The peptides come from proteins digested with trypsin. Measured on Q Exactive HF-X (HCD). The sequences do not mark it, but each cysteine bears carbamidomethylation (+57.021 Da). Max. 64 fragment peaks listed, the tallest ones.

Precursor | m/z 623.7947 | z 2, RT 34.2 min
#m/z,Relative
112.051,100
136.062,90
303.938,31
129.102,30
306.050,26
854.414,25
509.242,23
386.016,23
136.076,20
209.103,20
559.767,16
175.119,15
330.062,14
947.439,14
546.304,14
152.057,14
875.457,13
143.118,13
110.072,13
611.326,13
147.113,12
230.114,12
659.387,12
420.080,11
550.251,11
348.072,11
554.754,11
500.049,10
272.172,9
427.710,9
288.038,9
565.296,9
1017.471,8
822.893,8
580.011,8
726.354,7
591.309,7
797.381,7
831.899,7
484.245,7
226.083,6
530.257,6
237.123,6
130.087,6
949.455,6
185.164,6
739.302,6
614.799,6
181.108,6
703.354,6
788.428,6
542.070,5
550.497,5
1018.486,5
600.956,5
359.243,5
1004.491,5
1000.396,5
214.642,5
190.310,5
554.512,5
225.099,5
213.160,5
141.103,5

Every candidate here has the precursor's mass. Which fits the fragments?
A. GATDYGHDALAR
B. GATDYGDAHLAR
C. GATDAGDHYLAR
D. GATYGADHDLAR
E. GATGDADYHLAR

Candidate D, GATYGADHDLAR. Matching b and y ions: 6 for A, 6 for B, 6 for C, 10 for D and 6 for E.

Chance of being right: 99%
Assigned peaks:
Imm-H 110.07
Imm-Y 136.08
y1+ 175.12
b3+ 230.11
y3+ 359.24
y8++ 427.71
y9++ 509.24
y10++ 559.77
y5+ 611.33
y6+ 726.35
y8+ 854.41
y9+ 1017.47